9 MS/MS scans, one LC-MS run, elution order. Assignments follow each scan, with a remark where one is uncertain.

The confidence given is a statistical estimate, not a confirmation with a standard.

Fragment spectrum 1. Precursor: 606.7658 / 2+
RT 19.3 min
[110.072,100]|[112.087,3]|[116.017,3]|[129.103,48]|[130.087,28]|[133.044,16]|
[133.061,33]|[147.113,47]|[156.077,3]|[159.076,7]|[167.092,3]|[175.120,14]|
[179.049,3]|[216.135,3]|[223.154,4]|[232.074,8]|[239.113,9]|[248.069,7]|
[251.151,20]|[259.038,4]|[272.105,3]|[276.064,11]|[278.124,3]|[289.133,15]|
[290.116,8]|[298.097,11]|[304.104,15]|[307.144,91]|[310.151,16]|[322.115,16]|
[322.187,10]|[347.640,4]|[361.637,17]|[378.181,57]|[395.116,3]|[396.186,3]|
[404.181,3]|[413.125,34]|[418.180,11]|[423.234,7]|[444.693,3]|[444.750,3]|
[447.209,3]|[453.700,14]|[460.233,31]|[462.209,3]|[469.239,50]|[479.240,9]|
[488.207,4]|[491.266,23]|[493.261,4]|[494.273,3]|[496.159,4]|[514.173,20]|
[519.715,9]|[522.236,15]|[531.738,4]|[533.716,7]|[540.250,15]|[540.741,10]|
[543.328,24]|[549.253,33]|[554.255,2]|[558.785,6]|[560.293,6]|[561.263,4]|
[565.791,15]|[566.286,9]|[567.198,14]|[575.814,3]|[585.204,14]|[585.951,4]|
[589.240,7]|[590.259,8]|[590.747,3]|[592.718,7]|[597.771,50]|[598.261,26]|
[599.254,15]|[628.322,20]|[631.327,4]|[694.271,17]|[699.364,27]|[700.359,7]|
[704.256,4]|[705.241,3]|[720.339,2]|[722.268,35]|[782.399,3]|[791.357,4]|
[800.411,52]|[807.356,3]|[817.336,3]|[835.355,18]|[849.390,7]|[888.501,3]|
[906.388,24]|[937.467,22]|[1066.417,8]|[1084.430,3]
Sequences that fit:
  DC(+57.02)HTAHIAC(+57.02)K | near certain
Modified residues: carbamidomethylation on C2 and carbamidomethylation on C9
Molecular formula: C48H77N17O16S2
Monoisotopic mass: 1211.5176 Da
Matched peaks: y1 at 147.113; y2 at 307.144; y3 at 378.181; y4 at 491.266; y5 at 628.322; y6 at 699.364; y7 at 800.411; y8 at 937.467; y8(2+) at 469.239; y9(2+) at 549.253; b2 at 276.064; b3 at 413.125; b4 at 514.173; b5 at 585.204; b6 at 722.268; b6(2+) at 361.637; b7 at 835.355; b7(2+) at 418.180; b8 at 906.388; b8(2+) at 453.700; b9 at 1066.417; b9(2+) at 533.716; y1-H2O at 129.103; y1-NH3 at 130.087; y2-H2O at 289.133; y2-NH3 at 290.116; y7-H2O at 782.399; y8-H2O(2+) at 460.233; y9-H2O(2+) at 540.250; y9-NH3(2+) at 540.741; b3-H2O at 395.116; b4-H2O at 496.159; b5-H2O at 567.198; b6-H2O at 704.256; b7-H2O at 817.336; b8-H2O(2+) at 444.693; a2 at 248.069; a6 at 694.271; a7 at 807.356; parent-NH3(2+) at 598.261; int(HI-CO) at 223.154; int(AC(+57.02)) at 232.074; int(HT) at 239.113; int(HI) at 251.151; int(C(+57.02)H) at 298.097; int(HTA) at 310.151; int(AHI) at 322.187; int(TAHI) at 423.234; int(HTAH) at 447.209; imm H at 110.072; imm C(cam) at 133.044

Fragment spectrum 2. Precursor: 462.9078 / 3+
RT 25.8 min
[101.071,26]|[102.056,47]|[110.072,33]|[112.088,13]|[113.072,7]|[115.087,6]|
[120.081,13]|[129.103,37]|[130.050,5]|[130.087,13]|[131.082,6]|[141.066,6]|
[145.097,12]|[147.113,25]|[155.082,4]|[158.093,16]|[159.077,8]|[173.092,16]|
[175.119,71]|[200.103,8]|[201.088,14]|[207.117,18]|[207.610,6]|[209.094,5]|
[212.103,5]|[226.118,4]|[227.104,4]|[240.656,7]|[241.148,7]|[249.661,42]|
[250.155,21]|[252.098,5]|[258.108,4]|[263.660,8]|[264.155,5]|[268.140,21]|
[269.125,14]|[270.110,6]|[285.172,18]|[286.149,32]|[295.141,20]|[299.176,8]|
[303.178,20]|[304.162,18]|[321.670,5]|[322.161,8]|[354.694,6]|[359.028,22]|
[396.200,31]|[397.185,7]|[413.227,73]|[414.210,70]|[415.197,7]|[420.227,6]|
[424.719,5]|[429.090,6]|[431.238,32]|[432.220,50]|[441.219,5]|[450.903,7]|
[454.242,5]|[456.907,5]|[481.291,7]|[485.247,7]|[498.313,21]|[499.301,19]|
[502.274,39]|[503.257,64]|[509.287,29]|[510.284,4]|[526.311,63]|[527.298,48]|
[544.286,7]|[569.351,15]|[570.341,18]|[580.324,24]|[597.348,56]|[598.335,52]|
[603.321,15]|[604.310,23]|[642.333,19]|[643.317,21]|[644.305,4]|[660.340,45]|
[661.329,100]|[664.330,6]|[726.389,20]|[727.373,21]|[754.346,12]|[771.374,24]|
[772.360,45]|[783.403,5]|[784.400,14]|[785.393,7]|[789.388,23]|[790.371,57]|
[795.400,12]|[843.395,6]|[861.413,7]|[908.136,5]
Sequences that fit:
  QRQLAEGTAQ(+0.98)QR | toss-up
  Q(+0.98)RQLAEGTAQQR | long shot
  QRQLAEGTAQQ(+0.98)R | long shot
The doubt is over which residue is modified.
Matched peaks, taking the likeliest candidate: y1 at 175.119; y2 at 303.178; y3 at 432.220; y4 at 503.257; y5 at 604.310; y6 at 661.329; y7 at 790.371; y8 at 861.413; b2 at 285.172; b3 at 413.227; b3(2+) at 207.117; b4 at 526.311; b4(2+) at 263.660; b5 at 597.348; b5(2+) at 299.176; b6 at 726.389; b7 at 783.403; y1-NH3 at 158.093; y2-NH3 at 286.149; y3-H2O at 414.210; y3-NH3 at 415.197; y4-H2O at 485.247; y6-H2O at 643.317; y6-NH3 at 644.305; y6-H2O(2+) at 322.161; y7-H2O at 772.360; y8-H2O at 843.395; b2-NH3 at 268.140; b3-NH3 at 396.200; b4-NH3 at 509.287; b5-NH3 at 580.324; b6-H2O(2+) at 354.694; a1 at 101.071; a4 at 498.313; a5 at 569.351; parent-H2O(3+) at 456.907; int(GT-CO) at 131.082; int(GT-H2O) at 141.066; int(TA-CO) at 145.097; int(TA-H2O) at 155.082; int(GT) at 159.077; int(TA) at 173.092; int(AE) at 201.088; int(Q(+0.98)Q) at 258.108; imm E at 102.056; imm R-NH3 at 112.088

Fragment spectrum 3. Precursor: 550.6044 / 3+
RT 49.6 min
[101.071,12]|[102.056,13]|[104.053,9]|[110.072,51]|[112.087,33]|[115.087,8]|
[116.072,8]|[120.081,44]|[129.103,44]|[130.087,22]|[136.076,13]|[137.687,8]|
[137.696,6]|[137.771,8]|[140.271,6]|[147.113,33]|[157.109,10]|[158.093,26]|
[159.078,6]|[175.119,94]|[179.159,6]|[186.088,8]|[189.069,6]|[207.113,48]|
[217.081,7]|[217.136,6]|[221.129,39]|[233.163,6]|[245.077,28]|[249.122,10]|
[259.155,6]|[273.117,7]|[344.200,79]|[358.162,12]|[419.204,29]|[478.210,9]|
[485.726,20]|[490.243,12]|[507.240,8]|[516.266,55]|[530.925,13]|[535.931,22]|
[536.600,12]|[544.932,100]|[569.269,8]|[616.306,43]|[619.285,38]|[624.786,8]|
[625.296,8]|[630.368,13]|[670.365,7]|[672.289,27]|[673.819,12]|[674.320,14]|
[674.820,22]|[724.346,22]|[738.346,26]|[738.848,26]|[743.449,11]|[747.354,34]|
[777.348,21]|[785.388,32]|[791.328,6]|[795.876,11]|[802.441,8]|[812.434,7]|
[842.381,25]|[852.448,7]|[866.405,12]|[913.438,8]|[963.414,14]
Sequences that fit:
  RFDAQ(+0.98)TGADREVQR | near certain
Modified residues: deamidation on Q5
Molecular formula: C67H108N24O25
Monoisotopic mass: 1648.7917 Da
Matched peaks: y1 at 175.119; y5(2+) at 344.200; y9(2+) at 516.266; y11(2+) at 616.306; y12(2+) at 673.819; y13(2+) at 747.354; b3 at 419.204; b4 at 490.243; b5 at 619.285; b7 at 777.348; b9 at 963.414; b11(2+) at 624.786; b12(2+) at 674.320; b13(2+) at 738.346; y1-H2O at 157.109; y1-NH3 at 158.093; y5-NH3 at 670.365; y6-NH3 at 785.388; y13-NH3(2+) at 738.848; parent-NH3(3+) at 544.932; int(TG) at 159.078; imm Q at 101.071; imm E at 102.056; imm R-NH3 at 112.087; imm F at 120.081; b12(2+) 13C at 674.820

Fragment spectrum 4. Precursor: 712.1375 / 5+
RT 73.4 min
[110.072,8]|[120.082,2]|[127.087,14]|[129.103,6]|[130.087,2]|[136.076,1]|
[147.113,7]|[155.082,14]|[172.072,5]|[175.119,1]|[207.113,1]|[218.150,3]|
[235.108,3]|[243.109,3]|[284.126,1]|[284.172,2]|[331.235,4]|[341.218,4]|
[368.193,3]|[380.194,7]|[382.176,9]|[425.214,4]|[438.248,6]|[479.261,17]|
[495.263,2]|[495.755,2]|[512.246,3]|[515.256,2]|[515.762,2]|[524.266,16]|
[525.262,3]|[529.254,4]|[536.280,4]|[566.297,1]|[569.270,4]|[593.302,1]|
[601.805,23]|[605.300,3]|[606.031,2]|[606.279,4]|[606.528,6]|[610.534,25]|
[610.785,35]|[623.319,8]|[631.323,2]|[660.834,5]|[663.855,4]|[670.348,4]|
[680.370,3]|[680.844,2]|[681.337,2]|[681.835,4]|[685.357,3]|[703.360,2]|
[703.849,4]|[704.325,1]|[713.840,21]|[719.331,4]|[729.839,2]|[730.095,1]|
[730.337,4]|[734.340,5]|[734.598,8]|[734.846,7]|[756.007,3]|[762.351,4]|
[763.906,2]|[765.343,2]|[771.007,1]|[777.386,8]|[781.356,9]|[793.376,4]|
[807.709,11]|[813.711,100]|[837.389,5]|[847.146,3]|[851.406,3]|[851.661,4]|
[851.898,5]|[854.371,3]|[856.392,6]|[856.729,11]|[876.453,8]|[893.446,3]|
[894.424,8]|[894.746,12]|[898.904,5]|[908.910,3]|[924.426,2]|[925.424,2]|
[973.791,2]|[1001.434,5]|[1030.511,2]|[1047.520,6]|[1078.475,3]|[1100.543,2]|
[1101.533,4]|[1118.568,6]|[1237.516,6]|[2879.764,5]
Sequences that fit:
  GPPGAVGSPGVNGAPGEAGRDGNPGNDGPPGRDGQPGHK | near certain
Modified residues: none
Molecular formula: C146H226N52O53
Monoisotopic mass: 3555.6588 Da
Matched peaks: y1 at 147.113; y2 at 284.172; y4 at 438.248; y5 at 566.297; y12(2+) at 601.805; y16(2+) at 793.376; y16(3+) at 529.254; y22(3+) at 719.331; y23(3+) at 762.351; y24(3+) at 781.356; y25(3+) at 813.711; y26(3+) at 837.389; y27(3+) at 856.392; y28(3+) at 894.424; b2 at 155.082; b5 at 380.194; b6 at 479.261; b7 at 536.280; b8 at 623.319; b10 at 777.386; b11 at 876.453; b13 at 1047.520; b14 at 1118.568; y1-H2O at 129.103; y1-NH3 at 130.087; y10-H2O(2+) at 515.762; b8-H2O at 605.300; b13-NH3 at 1030.511; b14-H2O at 1100.543; b14-NH3 at 1101.533; a2 at 127.087; int(NG) at 172.072; int(NGA) at 243.109; int(PGE) at 284.126; int(PGVN) at 368.193; int(PGVNG) at 425.214; imm H at 110.072; y27(3+) 13C at 856.729

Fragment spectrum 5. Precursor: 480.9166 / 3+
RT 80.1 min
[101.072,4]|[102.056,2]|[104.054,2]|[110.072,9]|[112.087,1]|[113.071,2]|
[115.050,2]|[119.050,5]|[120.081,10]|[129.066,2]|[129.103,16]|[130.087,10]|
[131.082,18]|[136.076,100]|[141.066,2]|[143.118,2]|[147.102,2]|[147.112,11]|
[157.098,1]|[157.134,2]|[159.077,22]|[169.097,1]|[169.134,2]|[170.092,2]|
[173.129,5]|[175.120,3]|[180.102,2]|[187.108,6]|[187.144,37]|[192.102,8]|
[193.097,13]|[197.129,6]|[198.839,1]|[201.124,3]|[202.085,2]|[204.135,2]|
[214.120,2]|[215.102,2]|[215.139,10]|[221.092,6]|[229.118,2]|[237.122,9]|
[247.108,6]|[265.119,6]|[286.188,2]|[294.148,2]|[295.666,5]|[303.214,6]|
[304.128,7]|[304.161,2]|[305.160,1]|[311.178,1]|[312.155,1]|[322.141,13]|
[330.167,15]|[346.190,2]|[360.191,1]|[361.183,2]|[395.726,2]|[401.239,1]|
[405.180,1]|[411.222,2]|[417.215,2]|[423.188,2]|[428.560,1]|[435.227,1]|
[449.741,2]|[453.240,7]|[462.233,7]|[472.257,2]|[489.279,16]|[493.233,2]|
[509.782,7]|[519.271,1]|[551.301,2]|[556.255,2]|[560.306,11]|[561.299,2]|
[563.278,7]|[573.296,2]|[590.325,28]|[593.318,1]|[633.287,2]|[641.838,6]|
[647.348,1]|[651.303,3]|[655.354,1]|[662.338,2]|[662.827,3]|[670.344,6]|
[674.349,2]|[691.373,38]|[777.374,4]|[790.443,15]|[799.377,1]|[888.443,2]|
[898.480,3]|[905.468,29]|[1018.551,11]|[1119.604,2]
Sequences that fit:
  TGYTLDVTTGQ(+0.98)RK | near certain
Modified residues: deamidation on Q11
Molecular formula: C61H101N17O23
Monoisotopic mass: 1439.7256 Da
Matched peaks: y1 at 147.112; y2 at 303.214; y4 at 489.279; y5 at 590.325; y5(2+) at 295.666; y6 at 691.373; y6(2+) at 346.190; y7 at 790.443; y7(2+) at 395.726; y8 at 905.468; y8(2+) at 453.240; y9 at 1018.551; y9(2+) at 509.782; y10 at 1119.604; y10(2+) at 560.306; y11(2+) at 641.838; y12(2+) at 670.344; b2 at 159.077; b3 at 322.141; b4 at 423.188; b6 at 651.303; y1-H2O at 129.103; y1-NH3 at 130.087; y2-NH3 at 286.188; y4-NH3 at 472.257; y5-NH3 at 573.296; y6-NH3 at 674.349; y8-NH3 at 888.443; y10-H2O(2+) at 551.301; b2-H2O at 141.066; b3-H2O at 304.128; b4-H2O at 405.180; b6-H2O at 633.287; a2 at 131.082; a3 at 294.148; int(VT-CO) at 173.129; int(DV-CO) at 187.108; int(TL-CO) at 187.144; int(GY-CO) at 193.097; int(TL-H2O) at 197.129; int(VT) at 201.124; int(DV) at 215.102; int(TL) at 215.139; int(GY) at 221.092; int(LD) at 229.118; int(YT-CO) at 237.122; int(YT-H2O) at 247.108; int(YT) at 265.119; int(TLD-H2O) at 312.155; int(TLD) at 330.167; int(GYTL) at 435.227; int(YTLD) at 493.233; imm R-NH3 at 112.087; imm Y at 136.076

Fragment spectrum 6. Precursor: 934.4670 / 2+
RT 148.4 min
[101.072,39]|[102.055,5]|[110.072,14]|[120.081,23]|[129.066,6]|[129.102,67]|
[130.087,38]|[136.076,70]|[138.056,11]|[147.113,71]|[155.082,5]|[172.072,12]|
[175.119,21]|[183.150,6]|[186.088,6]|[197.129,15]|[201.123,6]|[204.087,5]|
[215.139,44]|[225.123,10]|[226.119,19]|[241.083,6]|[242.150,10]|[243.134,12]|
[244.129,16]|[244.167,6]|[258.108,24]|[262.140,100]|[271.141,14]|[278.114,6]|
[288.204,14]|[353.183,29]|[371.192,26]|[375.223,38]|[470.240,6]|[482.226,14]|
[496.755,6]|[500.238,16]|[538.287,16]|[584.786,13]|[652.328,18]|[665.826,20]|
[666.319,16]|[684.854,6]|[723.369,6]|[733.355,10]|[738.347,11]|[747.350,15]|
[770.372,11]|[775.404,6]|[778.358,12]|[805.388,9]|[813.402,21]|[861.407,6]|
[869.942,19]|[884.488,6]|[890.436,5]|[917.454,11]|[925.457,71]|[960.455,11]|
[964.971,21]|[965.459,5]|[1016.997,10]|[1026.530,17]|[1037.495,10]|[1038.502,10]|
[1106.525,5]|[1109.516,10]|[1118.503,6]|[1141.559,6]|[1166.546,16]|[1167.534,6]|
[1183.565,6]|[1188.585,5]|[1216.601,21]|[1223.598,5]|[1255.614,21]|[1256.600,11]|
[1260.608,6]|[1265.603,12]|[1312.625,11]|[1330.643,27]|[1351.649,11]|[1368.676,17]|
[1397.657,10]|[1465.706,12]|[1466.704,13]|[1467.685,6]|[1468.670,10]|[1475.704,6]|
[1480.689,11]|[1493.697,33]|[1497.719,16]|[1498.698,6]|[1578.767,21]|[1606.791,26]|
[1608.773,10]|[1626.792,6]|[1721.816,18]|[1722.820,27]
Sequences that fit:
  ELQELNDRFANYIDK | near certain
Modified residues: none
Molecular formula: C82H126N22O28
Monoisotopic mass: 1866.9112 Da
Matched peaks: y1 at 147.113; y2 at 262.140; y3 at 375.223; y4 at 538.287; y5 at 652.328; y6 at 723.369; y8 at 1026.530; y9 at 1141.559; y10 at 1255.614; y11 at 1368.676; y11(2+) at 684.854; y12 at 1497.719; y13(2+) at 813.402; y14(2+) at 869.942; b2 at 243.134; b3 at 371.192; b4 at 500.238; b10 at 1216.601; b11 at 1330.643; b11(2+) at 665.826; b12 at 1493.697; b12(2+) at 747.350; b13 at 1606.791; b14 at 1721.816; b14(2+) at 861.407; y1-H2O at 129.102; y1-NH3 at 130.087; y2-H2O at 244.129; y11-NH3 at 1351.649; y12-NH3 at 1480.689; y13-NH3 at 1608.773; b2-H2O at 225.123; b3-H2O at 353.183; b4-H2O at 482.226; b11-H2O at 1312.625; b12-H2O at 1475.704; b12-H2O(2+) at 738.347; a1 at 102.055; a2 at 215.139; a12 at 1465.706; parent-H2O(2+) at 925.457; int(AN) at 186.088; int(LQ) at 242.150; int(QE) at 258.108; int(NY) at 278.114; imm Q at 101.072; imm F at 120.081; imm Y at 136.076; a12 13C at 1466.704; b14 13C at 1722.820

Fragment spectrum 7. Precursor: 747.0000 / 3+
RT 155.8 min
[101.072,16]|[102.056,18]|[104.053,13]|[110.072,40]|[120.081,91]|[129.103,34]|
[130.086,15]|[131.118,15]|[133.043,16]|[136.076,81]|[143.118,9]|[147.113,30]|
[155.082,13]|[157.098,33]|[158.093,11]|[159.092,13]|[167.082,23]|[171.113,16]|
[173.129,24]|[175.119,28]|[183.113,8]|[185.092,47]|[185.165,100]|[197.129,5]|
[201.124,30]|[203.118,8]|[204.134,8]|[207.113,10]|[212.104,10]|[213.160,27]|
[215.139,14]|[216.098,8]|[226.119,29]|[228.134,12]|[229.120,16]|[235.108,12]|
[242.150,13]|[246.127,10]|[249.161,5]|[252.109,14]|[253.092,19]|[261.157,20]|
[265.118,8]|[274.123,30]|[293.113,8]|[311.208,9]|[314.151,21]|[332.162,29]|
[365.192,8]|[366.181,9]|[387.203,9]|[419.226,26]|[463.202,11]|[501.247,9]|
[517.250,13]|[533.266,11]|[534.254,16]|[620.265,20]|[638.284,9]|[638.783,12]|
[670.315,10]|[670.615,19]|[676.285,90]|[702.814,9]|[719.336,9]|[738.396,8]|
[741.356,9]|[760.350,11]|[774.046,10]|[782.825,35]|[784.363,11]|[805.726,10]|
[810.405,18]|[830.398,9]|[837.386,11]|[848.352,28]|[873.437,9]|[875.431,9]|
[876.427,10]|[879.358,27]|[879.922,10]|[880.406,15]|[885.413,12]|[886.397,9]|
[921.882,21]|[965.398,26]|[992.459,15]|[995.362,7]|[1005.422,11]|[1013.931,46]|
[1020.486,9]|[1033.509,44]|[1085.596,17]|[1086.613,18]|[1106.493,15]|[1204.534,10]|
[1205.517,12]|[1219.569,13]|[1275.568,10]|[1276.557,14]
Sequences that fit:
  VIPSFMC(+57.02)QAGDFTNHN(+0.98)GTGGK | toss-up
  VIPSFMC(+57.02)Q(+0.98)AGDFTNHNGTGGK | long shot
  VIPSFMC(+57.02)QAGDFTN(+0.98)HNGTGGK | long shot
The doubt is over which residue is modified.
Matched peaks, taking the likeliest candidate: y1 at 147.113; y2 at 204.134; y3 at 261.157; y5 at 419.226; y6 at 534.254; y9 at 886.397; y12 at 1205.517; y13 at 1276.557; y13(2+) at 638.783; y14(2+) at 702.814; y15(2+) at 782.825; y16(2+) at 848.352; y17(2+) at 921.882; y18(2+) at 965.398; y19(2+) at 1013.931; y19(3+) at 676.285; b2 at 213.160; y1-H2O at 129.103; y1-NH3 at 130.086; a2 at 185.165; int(GTG) at 216.098; int(PSF-H2O) at 314.151; int(PSF) at 332.162; int(PSFM) at 463.202; imm Q at 101.072; imm M at 104.053; imm H at 110.072; imm F at 120.081; imm C(cam) at 133.043

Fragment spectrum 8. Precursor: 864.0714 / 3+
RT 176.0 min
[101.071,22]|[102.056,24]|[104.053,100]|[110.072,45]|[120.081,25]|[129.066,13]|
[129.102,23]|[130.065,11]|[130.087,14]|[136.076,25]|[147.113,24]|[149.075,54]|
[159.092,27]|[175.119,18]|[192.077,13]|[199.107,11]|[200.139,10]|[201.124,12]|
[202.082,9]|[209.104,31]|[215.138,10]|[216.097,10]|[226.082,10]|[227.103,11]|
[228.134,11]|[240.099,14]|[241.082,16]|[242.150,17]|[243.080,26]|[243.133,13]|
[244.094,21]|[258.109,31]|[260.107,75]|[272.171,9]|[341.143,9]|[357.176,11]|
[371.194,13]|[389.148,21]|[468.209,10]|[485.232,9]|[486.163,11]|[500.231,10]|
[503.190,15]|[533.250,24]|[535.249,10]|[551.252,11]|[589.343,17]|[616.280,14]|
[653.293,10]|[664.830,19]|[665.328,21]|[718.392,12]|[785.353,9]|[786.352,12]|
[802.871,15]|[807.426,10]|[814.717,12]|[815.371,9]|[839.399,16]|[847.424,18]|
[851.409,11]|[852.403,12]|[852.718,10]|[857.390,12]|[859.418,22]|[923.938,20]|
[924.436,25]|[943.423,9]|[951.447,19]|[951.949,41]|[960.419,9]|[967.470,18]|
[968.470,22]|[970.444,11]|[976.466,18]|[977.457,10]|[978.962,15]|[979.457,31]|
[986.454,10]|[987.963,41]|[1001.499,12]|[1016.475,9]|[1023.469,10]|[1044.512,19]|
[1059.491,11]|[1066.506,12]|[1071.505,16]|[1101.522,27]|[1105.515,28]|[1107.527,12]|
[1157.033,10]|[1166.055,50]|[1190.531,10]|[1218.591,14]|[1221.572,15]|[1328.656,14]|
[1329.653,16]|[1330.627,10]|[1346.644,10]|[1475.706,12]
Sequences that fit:
  MQQ(+0.98)NIQELEEQLEEEESARQK | near certain
Modified residues: deamidation on Q3
Molecular formula: C105H172N30O44S
Monoisotopic mass: 2589.1864 Da
Matched peaks: y1 at 147.113; y5 at 589.343; y6 at 718.392; y7 at 847.424; y8 at 976.466; y9 at 1105.515; y10 at 1218.591; y11 at 1346.644; y12 at 1475.706; y13(2+) at 802.871; y14(2+) at 859.418; y15(2+) at 923.938; y16(2+) at 987.963; y17(2+) at 1044.512; y18(2+) at 1101.522; y19(2+) at 1166.055; b2 at 260.107; b3 at 389.148; b4 at 503.190; b5 at 616.280; b8 at 986.454; y1-H2O at 129.102; y1-NH3 at 130.087; y11-H2O at 1328.656; y11-NH3 at 1329.653; y11-H2O(2+) at 664.830; y11-NH3(2+) at 665.328; y16-H2O(2+) at 978.962; y16-NH3(2+) at 979.457; y19-H2O(2+) at 1157.033; y20-NH3(2+) at 1221.572; b2-NH3 at 243.080; b4-NH3 at 486.163; b8-H2O at 968.470; int(NI-CO) at 200.139; int(EL-CO) at 215.138; int(Q(+0.98)N-CO) at 216.097; int(NI) at 228.134; int(IQ) at 242.150; int(EL) at 243.133; int(Q(+0.98)N) at 244.094; int(QQ(+0.98)) at 258.109; int(Q(+0.98)NI) at 357.176; int(IQE) at 371.194; int(QQ(+0.98)NI) at 485.232; imm Q at 101.071; imm E at 102.056; imm M at 104.053; y15(2+) 13C at 924.436

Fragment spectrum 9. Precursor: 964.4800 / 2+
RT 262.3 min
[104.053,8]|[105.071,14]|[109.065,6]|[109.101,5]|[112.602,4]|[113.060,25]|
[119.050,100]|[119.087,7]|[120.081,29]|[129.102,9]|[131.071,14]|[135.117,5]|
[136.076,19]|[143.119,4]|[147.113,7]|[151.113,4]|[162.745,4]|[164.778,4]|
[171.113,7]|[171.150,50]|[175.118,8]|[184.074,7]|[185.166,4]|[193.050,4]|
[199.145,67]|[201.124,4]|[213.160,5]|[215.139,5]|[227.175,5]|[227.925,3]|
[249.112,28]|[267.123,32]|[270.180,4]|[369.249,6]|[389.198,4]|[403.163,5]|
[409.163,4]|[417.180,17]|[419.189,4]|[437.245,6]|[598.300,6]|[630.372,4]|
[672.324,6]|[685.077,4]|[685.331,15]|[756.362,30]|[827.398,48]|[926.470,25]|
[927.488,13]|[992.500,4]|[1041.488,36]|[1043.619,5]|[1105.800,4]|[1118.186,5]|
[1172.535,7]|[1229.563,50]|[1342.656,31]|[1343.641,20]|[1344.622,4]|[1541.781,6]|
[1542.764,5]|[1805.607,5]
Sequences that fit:
  (+43.01)-TDKVVIGMDVAASEFFR | very likely
Modified residues: carbamylation on the N-terminus
Molecular formula: C85H134N22O27S
Monoisotopic mass: 1926.9509 Da
Matched peaks: y1 at 175.118; y4 at 598.300; y5 at 685.331; y6 at 756.362; y7 at 827.398; y8 at 926.470; y9 at 1041.488; y10 at 1172.535; y11 at 1229.563; y12 at 1342.656; int(VIG) at 270.180; int(VVIG) at 369.249; int(GMDV) at 403.163; int(IGMD) at 417.180; imm M at 104.053; imm F at 120.081

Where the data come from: Sample species: Homo sapiens. Recorded for this sample: material: cells; extract: HLA class I bound peptides (immunoprecipitation); fraction: SCX fraction 2. Fragmentation type: HCD.